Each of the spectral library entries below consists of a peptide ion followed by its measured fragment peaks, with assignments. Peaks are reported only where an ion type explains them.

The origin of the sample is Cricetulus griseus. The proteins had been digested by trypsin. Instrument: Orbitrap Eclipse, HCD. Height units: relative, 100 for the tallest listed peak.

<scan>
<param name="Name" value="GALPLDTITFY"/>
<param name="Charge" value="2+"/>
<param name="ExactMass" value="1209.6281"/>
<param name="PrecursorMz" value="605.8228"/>
<masses>120.08 129.07 136.08 182.08 183.15 187.14 197.13 211.14 215.14 221.13 242.15 249.12 326.17 329.15 339.20 427.22 430.20 439.25 452.29 540.30 641.35 650.35 668.36 763.44 864.49 882.49 951.48 969.50 1011.55</masses>
<heights>100 5 43 76 10 8 16 12 6 26 21 29 54 57 9 25 8 4 4 19 19 7 9 5 8 8 5 17 4</heights>
<label>"imm. F" "b2" "imm. Y" "y1" "int LP-28" "int TI-28" "int TI-18" "int LP" "int TI" "int TF-28" "b3" "int TF" "int PLD" "y2" "b4" "int PLDT" "y3" "int LPLD" "b5" "int PLDTI" "int PLDTIT" "b7-18" "b7" "b8-18" "b9-18" "b9" "y8-18" "y8" "b10-18"</label>
</scan>
Match confidence: 99%

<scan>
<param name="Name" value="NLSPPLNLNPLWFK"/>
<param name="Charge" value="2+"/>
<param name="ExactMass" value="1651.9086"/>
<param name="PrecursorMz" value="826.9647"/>
<masses>147.11 157.10 159.09 183.11 185.09 200.14 201.12 211.11 228.13 282.15 294.18 297.16 298.14 308.20 315.17 325.19 394.21 422.24 463.23 480.26 535.33 576.32 621.36 649.37 669.88 690.40 713.40 804.44 917.52 1031.57 1144.65 1241.71 1321.73 1338.76 1425.79</masses>
<heights>4 4 3 2 4 10 4 6 25 1 9 4 3 2 8 2 2 2 4 5 2 4 7 4 100 7 5 5 3 6 3 18 2 33 8</heights>
<label>"y1" "int SP-28" "imm. W" "int LS-18" "int SP" "a2" "int LS" "b2-17" "b2" "int SPP" "y2" "b3-18" "b3-17" "int PPL" "b3" "int PLN" "b4-18" "int PPLN" "y3-17" "y3" "int PPLNL" "y4-17" "y10^2" "int PPLNLN" "y11^2" "y5" "y12^2" "y6" "y7" "y8" "y9" "y10" "y11-17" "y11" "y12"</label>
</scan>
Match confidence: 99%

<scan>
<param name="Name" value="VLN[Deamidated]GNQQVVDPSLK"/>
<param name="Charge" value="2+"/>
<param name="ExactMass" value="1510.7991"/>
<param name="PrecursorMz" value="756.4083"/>
<masses>129.10 147.11 185.17 213.16 243.11 260.20 287.10 347.23 415.16 426.27 444.28 559.31 610.29 627.31 641.82 650.33 658.38 706.87 738.35 837.41 854.44 868.48 885.50 996.54 1013.56 1068.53 1127.61 1184.63 1282.63 1299.65</masses>
<heights>5 8 35 12 16 6 6 4 5 6 100 25 3 3 5 9 29 19 4 4 5 7 18 4 8 5 6 5 5 41</heights>
<label>"y1-18" "y1" "a2" "b2" "int NQ" "y2" "int N[Deamidated]GN" "y3" "int N[Deamidated]GNQ" "y4-18" "y4" "y5" "b6-17" "b6" "y12-17^2" "y12^2" "y6" "y13^2" "b7-17" "b8-17" "b8" "y8-17" "y8" "y9-17" "y9" "b10" "y10" "y11" "y12-17" "y12"</label>
</scan>
Match confidence: 99%